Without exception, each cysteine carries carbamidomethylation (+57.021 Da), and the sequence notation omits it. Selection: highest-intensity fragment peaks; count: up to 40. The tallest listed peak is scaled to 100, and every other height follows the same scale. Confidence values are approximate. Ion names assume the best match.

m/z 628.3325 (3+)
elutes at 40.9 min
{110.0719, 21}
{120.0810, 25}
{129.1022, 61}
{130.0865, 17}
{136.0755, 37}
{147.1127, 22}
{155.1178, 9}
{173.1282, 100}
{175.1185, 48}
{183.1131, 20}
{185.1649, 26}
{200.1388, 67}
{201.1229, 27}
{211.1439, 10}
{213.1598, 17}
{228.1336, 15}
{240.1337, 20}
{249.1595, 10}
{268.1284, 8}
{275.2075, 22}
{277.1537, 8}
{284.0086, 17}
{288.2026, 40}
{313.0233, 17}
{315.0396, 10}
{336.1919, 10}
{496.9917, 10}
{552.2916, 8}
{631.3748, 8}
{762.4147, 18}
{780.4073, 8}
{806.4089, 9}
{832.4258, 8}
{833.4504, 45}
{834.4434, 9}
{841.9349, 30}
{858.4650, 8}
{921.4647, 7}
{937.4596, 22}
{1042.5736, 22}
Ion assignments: 147.1127 is y1, 275.2075 is y2, 631.3748 is y5, 762.4147 is y6, 833.4504 is y7, 841.9349 is y14²⁺, 201.1229 is b2, 806.4089 is b7, 937.4596 is b8, 129.1022 is y1-H2O, 130.0865 is y1-NH3, 183.1131 is b2-H2O, 173.1282 is a2, 200.1388 is internal NI-CO, 228.1336 is internal NI, 120.0810 is immonium F
Leading candidate: SLSFRSQMLAMNIEKK, 0.99
PTMs: none | Chemical formula: C81H139N23O24S2 | Error: -2.5 ppm | Intensity explained: 57% | Protein match: Eukaryotic translation initiation factor 3 subunit E (EIF3E, P60228) | Location: 410-425 | Stretches of unproven order: S1-L2, S3-Q7, N12-E14

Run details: Origin (species): Homo sapiens. The enzyme used for digestion was trypsin. Fragmentation by HCD.